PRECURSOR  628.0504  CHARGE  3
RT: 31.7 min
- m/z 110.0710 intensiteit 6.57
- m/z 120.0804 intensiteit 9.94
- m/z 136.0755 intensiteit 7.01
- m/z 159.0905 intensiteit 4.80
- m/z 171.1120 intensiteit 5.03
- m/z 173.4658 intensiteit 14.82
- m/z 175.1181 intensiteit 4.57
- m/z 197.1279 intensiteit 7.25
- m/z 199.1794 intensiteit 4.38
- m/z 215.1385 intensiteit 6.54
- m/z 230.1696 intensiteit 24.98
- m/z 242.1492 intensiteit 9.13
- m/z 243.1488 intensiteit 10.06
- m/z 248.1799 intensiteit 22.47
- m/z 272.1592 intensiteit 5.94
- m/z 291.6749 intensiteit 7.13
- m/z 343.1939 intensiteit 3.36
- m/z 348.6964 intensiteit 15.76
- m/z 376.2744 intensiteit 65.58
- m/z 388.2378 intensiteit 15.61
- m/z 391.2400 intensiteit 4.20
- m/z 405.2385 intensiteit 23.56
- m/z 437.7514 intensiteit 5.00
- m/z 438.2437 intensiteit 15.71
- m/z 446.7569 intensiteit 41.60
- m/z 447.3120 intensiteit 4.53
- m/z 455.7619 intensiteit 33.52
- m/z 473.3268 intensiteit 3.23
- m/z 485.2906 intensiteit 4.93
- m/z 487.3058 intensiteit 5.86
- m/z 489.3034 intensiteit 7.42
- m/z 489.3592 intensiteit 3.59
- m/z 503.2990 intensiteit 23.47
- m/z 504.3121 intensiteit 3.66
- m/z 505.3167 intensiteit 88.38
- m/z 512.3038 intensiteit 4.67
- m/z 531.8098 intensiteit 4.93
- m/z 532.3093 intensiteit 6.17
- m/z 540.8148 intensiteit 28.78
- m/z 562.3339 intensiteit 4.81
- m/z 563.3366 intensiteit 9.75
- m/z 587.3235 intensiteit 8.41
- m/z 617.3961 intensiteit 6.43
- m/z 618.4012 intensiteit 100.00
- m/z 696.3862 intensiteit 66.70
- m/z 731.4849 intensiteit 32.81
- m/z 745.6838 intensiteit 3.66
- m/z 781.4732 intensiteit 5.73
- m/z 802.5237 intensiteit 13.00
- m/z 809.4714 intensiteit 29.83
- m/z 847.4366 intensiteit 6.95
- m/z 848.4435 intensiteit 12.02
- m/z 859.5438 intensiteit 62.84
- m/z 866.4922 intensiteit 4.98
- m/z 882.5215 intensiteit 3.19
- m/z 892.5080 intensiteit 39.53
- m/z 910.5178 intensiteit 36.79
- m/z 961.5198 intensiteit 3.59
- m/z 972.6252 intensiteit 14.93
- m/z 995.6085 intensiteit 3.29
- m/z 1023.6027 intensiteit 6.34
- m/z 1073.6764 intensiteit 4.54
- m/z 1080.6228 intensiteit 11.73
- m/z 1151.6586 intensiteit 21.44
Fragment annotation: y3 618.40 | y2 505.32 | b5 696.39 | y1 376.27 | y6 859.54 | b7-H2O 892.51 | b7 910.52 | y4 731.48 | b6 809.47 | whole tag 230.17 | b10 1151.66 | b2 388.24 | y7 972.63 | y5 802.52 | b9 1080.62 | IGA internal 242.15 | LT-H2O internal 197.13 | LT internal 215.14 | b8 1023.60 | TIG internal 272.16 | y2-H2O 487.31 | a6 781.47 | IG internal 171.11 | b3 485.29 | y8 1073.68 | TIGA internal 343.19 | a8 995.61 | a7 882.52
Top candidate: [TMT6plex]-TGPPNLTIGAILEK[TMT6plex]
Estimated confidence: 99%
Other contenders: none in contention
Modifications: a TMT 6/10/11-plex tag on the N-terminus and a TMT 6/10/11-plex tag on K14
Precursor mass error: -2.5 ppm
Matched intensity: 65%
Source protein: Maintenance of mitochondrial morphology protein 1 (MMM1, G0S538)
Protein positions: 115-128
Precursor neutral mass: 1881.129 Da

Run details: Sample origin: Thermochaetoides thermophila. Protease used: trypsin. The spectra come from Q Exactive Plus, and fragmentation was by HCD.